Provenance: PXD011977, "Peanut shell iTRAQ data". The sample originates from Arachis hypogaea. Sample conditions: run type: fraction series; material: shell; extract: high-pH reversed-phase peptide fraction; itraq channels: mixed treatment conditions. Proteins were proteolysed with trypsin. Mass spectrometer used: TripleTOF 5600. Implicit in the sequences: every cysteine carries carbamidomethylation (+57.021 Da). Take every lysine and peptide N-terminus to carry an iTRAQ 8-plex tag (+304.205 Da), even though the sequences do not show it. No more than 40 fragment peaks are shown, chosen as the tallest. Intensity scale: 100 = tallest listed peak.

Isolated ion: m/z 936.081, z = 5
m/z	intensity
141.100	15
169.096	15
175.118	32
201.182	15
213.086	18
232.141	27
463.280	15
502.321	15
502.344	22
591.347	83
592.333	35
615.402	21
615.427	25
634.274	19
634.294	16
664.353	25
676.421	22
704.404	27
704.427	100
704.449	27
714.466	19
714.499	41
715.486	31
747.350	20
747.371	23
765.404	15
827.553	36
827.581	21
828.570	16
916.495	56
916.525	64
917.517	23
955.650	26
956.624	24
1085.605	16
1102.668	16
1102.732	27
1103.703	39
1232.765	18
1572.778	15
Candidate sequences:
1. MLDTPGPYLLDVIVPHQEHVLPMIPANGSFEDVITEGDGR (low)
Precursor neutral mass: 4675.369 Da
Annotation:
141.100	15	none
169.096	15	none
175.118	32	y1
201.182	15	none
213.086	18	none
232.141	27	y2
463.280	15	none
502.321	15	none
502.344	22	none
591.347	83	none
592.333	35	none
615.402	21	none
615.427	25	none
634.274	19	y6
634.294	16	none
664.353	25	b3
676.421	22	none
704.404	27	none
704.427	100	none
704.449	27	none
714.466	19	none
714.499	41	none
715.486	31	none
747.350	20	none
747.371	23	y7
765.404	15	b4
827.553	36	none
827.581	21	none
828.570	16	none
916.495	56	none
916.525	64	none
917.517	23	none
955.650	26	none
956.624	24	none
1085.605	16	none
1102.668	16	none
1102.732	27	none
1103.703	39	none
1232.765	18	none
1572.778	15	none